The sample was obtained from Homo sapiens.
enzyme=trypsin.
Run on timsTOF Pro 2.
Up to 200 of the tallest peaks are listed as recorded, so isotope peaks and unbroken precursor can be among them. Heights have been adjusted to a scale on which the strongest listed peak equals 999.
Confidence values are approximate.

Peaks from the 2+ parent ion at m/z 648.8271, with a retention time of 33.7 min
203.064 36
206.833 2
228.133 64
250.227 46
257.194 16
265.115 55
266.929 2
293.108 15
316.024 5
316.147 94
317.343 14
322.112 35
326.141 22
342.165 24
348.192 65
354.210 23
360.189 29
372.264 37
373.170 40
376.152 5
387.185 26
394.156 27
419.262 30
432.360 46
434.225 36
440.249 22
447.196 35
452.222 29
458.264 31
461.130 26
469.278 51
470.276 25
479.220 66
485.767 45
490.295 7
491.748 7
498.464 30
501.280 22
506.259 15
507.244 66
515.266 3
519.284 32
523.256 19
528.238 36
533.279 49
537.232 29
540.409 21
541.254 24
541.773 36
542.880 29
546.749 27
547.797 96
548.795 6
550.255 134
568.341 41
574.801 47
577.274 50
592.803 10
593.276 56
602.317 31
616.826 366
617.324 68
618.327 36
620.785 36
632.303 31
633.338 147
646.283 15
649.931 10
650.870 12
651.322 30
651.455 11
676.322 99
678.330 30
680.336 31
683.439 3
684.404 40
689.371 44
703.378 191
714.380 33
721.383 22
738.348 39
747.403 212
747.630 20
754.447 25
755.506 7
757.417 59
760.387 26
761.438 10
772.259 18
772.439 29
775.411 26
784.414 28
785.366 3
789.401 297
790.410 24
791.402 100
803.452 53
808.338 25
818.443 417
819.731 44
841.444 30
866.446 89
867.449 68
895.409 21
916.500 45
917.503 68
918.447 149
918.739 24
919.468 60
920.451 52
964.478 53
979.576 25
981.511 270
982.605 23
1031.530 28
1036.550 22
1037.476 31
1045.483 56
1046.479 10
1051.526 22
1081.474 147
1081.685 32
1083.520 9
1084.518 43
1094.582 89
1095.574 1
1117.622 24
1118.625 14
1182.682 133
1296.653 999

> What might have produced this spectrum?
- SDLYAVEM(ox)KKP - 99%

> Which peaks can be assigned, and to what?
precursor = 1296.653; y7 = 818.443; precursor-64^2+ = 616.826; y8 = 981.511; y6 = 747.403; b5 = 550.255; y9^2+ = 547.797; b3 = 316.147; y9 = 1094.582; y8-64 = 917.503; precursor-64^2+ isotope = 617.324; b4 = 479.220; internal-LYA = 348.192; y8-17 = 964.478; y3 = 372.264; b2 = 203.064; y7-64 = 754.447; y4-18 = 501.280; internal-VEM(ox) = 376.152

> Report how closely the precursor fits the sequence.
The calculated m/z equals 648.8288; accordingly, the error equals -2.7 ppm.

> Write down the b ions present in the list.
b2, b3, b4 and b5.